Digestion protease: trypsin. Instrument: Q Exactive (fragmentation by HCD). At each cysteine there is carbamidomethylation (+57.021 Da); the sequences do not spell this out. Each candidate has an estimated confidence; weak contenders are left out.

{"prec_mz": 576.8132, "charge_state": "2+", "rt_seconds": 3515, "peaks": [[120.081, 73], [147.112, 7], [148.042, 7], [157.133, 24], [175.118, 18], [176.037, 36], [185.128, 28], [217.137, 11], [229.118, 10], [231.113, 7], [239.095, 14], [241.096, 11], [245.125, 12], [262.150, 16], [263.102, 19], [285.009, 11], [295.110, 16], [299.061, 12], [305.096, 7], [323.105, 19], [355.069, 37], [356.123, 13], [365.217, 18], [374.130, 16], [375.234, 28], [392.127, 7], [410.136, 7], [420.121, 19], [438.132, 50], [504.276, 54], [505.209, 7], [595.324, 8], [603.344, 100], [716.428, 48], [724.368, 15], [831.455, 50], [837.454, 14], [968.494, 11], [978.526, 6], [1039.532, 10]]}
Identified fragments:
* 120.081 = immonium F
* 147.112 = y1
* 157.133 = a2
* 185.128 = b2
* 365.217 = y3
* 595.324 = y5
* 724.368 = y6
* 837.454 = y7
* 968.494 = y8
* 1039.532 = y9
First choice: IAMLEMVFAK
Confidence: very high
PTMs: none; Elemental formula: C53H89N11O13S2; Theoretical neutral mass: 1151.6083 Da; Precursor error: +3.1 ppm; Intensity explained: 24%; Backbone bonds with an ion: 7 of 9; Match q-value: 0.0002